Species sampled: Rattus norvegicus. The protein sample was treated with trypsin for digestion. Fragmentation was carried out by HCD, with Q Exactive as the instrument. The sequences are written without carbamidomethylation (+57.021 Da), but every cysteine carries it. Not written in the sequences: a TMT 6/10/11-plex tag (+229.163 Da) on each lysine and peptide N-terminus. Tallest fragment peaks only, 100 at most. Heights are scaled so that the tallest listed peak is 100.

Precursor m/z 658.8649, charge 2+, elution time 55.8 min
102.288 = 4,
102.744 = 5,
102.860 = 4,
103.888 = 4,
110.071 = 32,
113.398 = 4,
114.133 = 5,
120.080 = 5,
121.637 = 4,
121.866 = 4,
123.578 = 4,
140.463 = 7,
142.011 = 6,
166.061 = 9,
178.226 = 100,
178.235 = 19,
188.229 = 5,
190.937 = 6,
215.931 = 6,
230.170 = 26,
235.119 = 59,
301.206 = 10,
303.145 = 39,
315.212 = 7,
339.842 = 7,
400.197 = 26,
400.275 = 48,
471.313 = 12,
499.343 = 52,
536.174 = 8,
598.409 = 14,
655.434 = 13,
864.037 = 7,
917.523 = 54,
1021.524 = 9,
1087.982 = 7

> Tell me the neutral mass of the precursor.
The expression (m/z − 1.00728) × 2 evaluates to 1315.715 Da.

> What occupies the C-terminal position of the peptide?
F = phenylalanine.

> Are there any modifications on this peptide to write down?
Nope.

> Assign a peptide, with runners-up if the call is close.
AVVVGFDPHF (confidence 99%)

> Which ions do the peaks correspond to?
303.145 y(2); 400.197 y(3); 301.206 b(1); 400.275 b(2); 499.343 b(3); 598.409 b(4); 655.434 b(5); 917.523 b(7); 235.119 internal-PH; 110.071 imm. H; 120.080 imm. F; 230.170 intact tag